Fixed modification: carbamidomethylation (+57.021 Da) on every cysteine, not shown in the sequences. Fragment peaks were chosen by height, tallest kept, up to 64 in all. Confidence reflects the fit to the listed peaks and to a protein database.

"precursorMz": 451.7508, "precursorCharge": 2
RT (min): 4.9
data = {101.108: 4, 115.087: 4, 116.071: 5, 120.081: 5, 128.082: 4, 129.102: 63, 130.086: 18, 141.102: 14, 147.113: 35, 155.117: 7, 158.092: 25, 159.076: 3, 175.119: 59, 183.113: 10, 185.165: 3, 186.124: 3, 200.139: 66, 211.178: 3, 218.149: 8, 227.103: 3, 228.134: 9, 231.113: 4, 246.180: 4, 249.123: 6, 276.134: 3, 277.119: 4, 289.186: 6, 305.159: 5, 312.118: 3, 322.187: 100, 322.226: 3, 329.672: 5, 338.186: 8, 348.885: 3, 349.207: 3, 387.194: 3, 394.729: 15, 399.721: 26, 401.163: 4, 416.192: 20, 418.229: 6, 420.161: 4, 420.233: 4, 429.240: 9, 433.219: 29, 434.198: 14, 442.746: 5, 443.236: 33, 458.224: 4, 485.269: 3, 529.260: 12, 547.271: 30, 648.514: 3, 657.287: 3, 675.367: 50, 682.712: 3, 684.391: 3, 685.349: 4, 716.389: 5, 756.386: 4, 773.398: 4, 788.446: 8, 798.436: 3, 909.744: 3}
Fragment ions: 147.113 y1, 218.149 y2, 289.186 y3, 418.229 y4, 547.271 y5, 675.367 y6, 338.186 y6^2, 788.446 y7, 394.729 y7^2, 228.134 b2, 485.269 b4, 685.349 b6, 756.386 b7, 129.102 y1-H2O, 130.086 y1-NH3, 529.260 y5-H2O, 329.672 y6-NH3^2, 200.139 a2, 442.746 precursor-H2O^2, 443.236 precursor-NH3^2, 401.163 int EEAA, 458.224 int KEEA, 101.108 Imm-K
Best candidate: NLKEEAAK (0.99)
Mods: none
Calculated monoisotopic mass: 901.4869 Da
Backbone bonds with an ion: 7 of 7
Measured neutral mass: 901.487 Da
Order not fixed by the main ion series: none

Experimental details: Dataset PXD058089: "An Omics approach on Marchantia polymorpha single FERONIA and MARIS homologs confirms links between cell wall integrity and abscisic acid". Source organism: Marchantia polymorpha. Conditions of this sample: run type: fraction series; material: thallus with rhizoids; pooled conditions: Tak-1, Tak-2, Mpfer-1, Mpmri-1; extract: strong cation exchange fractionation; fraction: SCX fraction 7. Digestion was done with trypsin. Fragment spectra were generated by HCD and measured on Q Exactive Plus.